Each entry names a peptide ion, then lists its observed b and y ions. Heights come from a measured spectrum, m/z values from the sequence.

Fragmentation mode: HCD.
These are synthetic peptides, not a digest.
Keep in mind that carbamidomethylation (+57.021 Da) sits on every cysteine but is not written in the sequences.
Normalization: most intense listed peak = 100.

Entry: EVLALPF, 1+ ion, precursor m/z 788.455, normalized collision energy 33
229.118  33.01 = b2+
263.139  100.00 = y2+
342.202  83.98 = b3+
376.223  16.00 = y3+
413.239  100.00 = b4+
526.324  9.00 = b5+

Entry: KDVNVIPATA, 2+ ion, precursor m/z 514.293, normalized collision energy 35
191.103  87.01 = y2+
244.129  39.99 = b2+
262.140  6.00 = y3+
335.200  9.00 = b6++
343.198  16.00 = b3+
359.193  62.01 = y4+
383.727  5.00 = b7++
457.241  13.00 = b4+
472.277  8.00 = y5+
556.309  75.98 = b5+
669.393  100.00 = b6+
766.446  2.00 = b7+
837.483  33.01 = b8+
938.531  2.00 = b9+

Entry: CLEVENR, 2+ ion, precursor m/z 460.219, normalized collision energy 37
175.119  24.00 = y1+
274.122  17.00 = b2+
289.162  52.00 = y2+
403.165  12.00 = b3+
418.204  23.00 = y3+
517.273  54.00 = y4+
646.315  100.00 = y5+
759.400  22.00 = y6+

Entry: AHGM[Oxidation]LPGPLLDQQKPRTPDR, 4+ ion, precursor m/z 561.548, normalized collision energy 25
175.119  14.28 = y1+
209.103  42.85 = b2+
340.663  14.28 = b7++
389.189  28.56 = b8++
413.160  7.14 = b4+
445.731  7.14 = b9++
451.913  14.28 = y11+++
521.958  78.56 = y13+++
526.244  50.00 = b5+
563.310  28.56 = y9++
573.316  64.31 = y15+++
611.011  14.28 = y16+++
620.823  92.87 = y10++
677.365  100.00 = y11++
679.030  35.72 = y18+++
680.318  64.31 = b7+
733.907  28.56 = y12++
782.434  35.72 = y13++
810.944  35.72 = y14++
859.471  35.72 = y15++
890.455  14.28 = b9+

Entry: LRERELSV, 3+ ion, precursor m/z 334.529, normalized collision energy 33
118.086  23.00 = y1+
205.118  6.00 = y2+
270.192  5.00 = b2+
278.172  40.99 = b4++
342.693  100.00 = b5++
399.235  23.00 = b3+
442.751  14.00 = b7++
555.336  2.00 = b4+
684.379  4.00 = b5+
797.463  3.00 = b6+

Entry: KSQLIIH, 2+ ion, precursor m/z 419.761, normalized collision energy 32
156.077  100.00 = y1+
216.134  3.00 = b2+
269.161  33.01 = y2+
344.193  2.00 = b3+
382.245  7.00 = y3+
457.277  8.00 = b4+
495.329  6.00 = y4+
570.361  11.00 = b5+
623.388  2.00 = y5+
683.445  4.00 = b6+
710.420  14.00 = y6+

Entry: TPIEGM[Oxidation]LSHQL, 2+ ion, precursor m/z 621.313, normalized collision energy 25
555.766  66.65 = b10++
570.790  100.00 = y10++
801.392  66.65 = y7+
930.435  66.65 = y8+
1043.519  33.33 = y9+

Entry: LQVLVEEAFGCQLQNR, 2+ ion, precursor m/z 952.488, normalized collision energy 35
175.119  10.00 = y1+
242.150  100.00 = b2+
289.162  9.00 = y2+
341.218  60.99 = b3+
417.220  10.00 = y3+
454.302  10.00 = b4+
530.305  8.00 = y4+
553.371  2.00 = b5+
658.363  7.00 = y5+
818.394  9.00 = y6+
875.415  43.99 = y7+
1022.484  36.01 = y8+
1093.521  35.01 = y9+
1222.563  28.00 = y10+
1351.606  50.98 = y11+
1450.674  33.01 = y12+
1563.758  18.99 = y13+
1662.827  9.00 = y14+

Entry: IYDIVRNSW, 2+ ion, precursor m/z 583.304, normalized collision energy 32
205.097  10.00 = y1+
277.155  8.00 = b2+
292.129  3.00 = y2+
392.182  18.99 = b3+
562.273  9.00 = y4+
661.342  25.00 = y5+
760.435  2.00 = b6+
774.426  28.00 = y6+
874.478  3.00 = b7+
889.453  100.00 = y7+
961.510  6.00 = b8+
1052.516  40.99 = y8+

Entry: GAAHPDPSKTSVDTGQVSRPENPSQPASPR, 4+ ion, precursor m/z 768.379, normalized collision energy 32
129.066  4.35 = b2+
175.119  4.35 = y1+
200.103  2.90 = b3+
264.150  10.14 = y5++
272.172  4.35 = y2+
337.162  78.27 = b4+
359.204  1.45 = y3+
420.222  5.80 = y8++
430.241  2.90 = y4+
431.214  2.90 = b9++
434.215  1.45 = b5+
481.738  8.70 = b10++
525.254  17.40 = b11++
527.294  46.39 = y5+
549.242  34.79 = b6+
574.788  7.24 = b12++
590.291  5.80 = y11++
632.302  20.29 = b13++
646.294  2.90 = b7+
655.352  8.70 = y6+
668.342  4.35 = y12++
682.826  4.35 = b14++
706.679  1.45 = b21+++
711.336  2.90 = b15++
711.858  21.74 = y13++
733.326  14.49 = b8+
737.365  1.45 = y21+++
742.384  2.90 = y7+
744.693  2.90 = b22+++
761.392  26.10 = y14++
775.366  4.35 = b16++
780.063  4.35 = y22+++
806.054  4.35 = b24+++
809.074  2.90 = y23+++
824.900  4.35 = b17++
825.421  23.19 = y15++
839.437  10.14 = y8+
841.425  55.08 = y24+++
848.741  2.90 = b25+++
853.932  53.61 = y16++
861.421  14.49 = b9+
868.416  1.45 = b18++
879.767  4.35 = y25+++
904.456  68.12 = y17++
912.118  50.73 = y26+++
946.466  2.90 = b19++
953.480  15.94 = y9+
961.969  98.54 = y18++
962.469  100.00 = b10+
1011.504  27.54 = y19++
1049.501  1.45 = b11+
1055.020  37.67 = y20++
1105.543  33.33 = y21++
1116.536  5.80 = b22++
1148.569  1.45 = b12+
1169.591  2.90 = y22++
1179.575  7.24 = y11+
1213.107  2.90 = y23++
1261.633  4.35 = y24++
1263.596  2.90 = b13+
1272.607  2.90 = b25++